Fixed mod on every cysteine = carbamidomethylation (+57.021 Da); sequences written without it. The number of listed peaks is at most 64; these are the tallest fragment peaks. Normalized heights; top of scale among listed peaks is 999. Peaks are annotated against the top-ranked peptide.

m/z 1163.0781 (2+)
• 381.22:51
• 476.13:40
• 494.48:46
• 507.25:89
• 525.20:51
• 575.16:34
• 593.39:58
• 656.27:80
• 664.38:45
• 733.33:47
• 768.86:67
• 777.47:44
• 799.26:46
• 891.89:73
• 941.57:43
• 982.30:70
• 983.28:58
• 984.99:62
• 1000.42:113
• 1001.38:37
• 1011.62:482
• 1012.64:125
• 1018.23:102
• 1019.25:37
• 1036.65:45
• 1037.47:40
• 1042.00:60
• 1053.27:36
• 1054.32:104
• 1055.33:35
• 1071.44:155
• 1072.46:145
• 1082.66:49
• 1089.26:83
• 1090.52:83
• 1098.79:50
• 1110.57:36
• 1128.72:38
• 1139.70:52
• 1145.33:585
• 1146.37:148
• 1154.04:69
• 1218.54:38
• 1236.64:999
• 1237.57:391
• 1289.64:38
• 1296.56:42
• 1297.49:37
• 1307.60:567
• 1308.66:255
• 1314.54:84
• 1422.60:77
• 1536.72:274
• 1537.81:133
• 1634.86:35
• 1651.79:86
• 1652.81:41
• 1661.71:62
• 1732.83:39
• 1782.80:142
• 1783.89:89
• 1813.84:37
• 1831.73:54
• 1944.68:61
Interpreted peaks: y3 +SFK = 381.22, y5 +VL = 593.39, y6 +A = 664.38, y7 +L = 777.47, y9 +PH = 1011.62, y10 +A = 1082.66, y11 +G = 1139.70, y12 +P = 1236.64, y13 +A = 1307.60, y14 +D = 1422.60, y15 +N = 1536.72, y15²⁺ = 768.86, y16 +D = 1651.79, y17 +M = 1782.80, y17²⁺ = 891.89, y18²⁺ +V = 941.57, y19²⁺ +S = 984.99, b9 = 1018.23, b10 +A = 1089.26, b13 +PGA = 1314.54, b16 +PHL = 1661.71, b17 +A = 1732.83, b18 +V = 1831.73, b19 +L = 1944.68, y4-H2O = 476.13, y5-H2O = 575.16, y12-H2O = 1218.54, y13-H2O = 1289.64, y16-NH3 = 1634.86, b5-H2O = 525.20, b6-H2O = 656.27, b9-H2O = 1000.42, b10-H2O = 1071.44, b13-H2O = 1296.56, b18-H2O = 1813.84, parent-H2O²⁺ = 1154.04, y9 iso1 = 1012.64, b9 iso1 = 1019.25, y12 iso1 = 1237.57, y13 iso1 = 1308.66, y15 iso1 = 1537.81, y16 iso1 = 1652.81, y17 iso1 = 1783.89
Likeliest peptide: ENLSVMDNDAPGAPHLAVLSFK, secure, 99%
Calculated monoisotopic mass: 2324.1471 Da
Error: -2.3 ppm
Share of listed intensity explained: 75%
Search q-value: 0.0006
Neutral mass: 2324.142 Da
Order taken from the database: E1-L3, P14-H15, S20-K22

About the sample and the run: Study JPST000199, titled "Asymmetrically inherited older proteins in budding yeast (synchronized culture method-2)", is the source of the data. Organism: Saccharomyces cerevisiae. Recorded for this sample: run type: fraction series; material: mother cells; time: one synchronized cell cycle from virgin G1 cells; fraction: 4. The proteins had been digested by trypsin. Which instrument? LTQ Orbitrap. Low-resolution MS/MS; allow 0.5 m/z on fragment masses.